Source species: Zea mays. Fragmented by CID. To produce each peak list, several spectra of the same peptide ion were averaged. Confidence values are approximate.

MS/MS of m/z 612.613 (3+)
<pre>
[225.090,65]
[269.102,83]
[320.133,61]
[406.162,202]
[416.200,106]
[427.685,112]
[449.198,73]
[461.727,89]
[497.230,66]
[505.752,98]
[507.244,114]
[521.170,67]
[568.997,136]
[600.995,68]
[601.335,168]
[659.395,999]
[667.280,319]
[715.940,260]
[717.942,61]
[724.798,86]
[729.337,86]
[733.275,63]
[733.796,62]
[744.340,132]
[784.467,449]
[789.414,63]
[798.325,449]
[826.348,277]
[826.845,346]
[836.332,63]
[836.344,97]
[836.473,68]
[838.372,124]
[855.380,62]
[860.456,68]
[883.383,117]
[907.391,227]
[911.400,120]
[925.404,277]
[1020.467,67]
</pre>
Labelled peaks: y5 at 667.280; y6 at 798.325; y7 at 911.400; y13++ at 826.348; b7 at 838.372; b8 at 925.404; y12-NH3++ at 724.798; b8-H2O at 907.391; b9-H2O at 1020.467; b14-H2O++ at 836.344; internal C[Carbamidomethyl]C[Carbamidomethyl]SL at 521.170; y13++ M+1 at 826.845
Shortlist:
  ALWQHSDSIMC[Carbamidomethyl]C[Carbamidomethyl]SLK (prob. 0.90)
PTMs: carbamidomethylation on C11 and carbamidomethylation on C12
Explained intensity: 38%
Residues the ladder does not order: A1-L2, W3-D7, C11-K15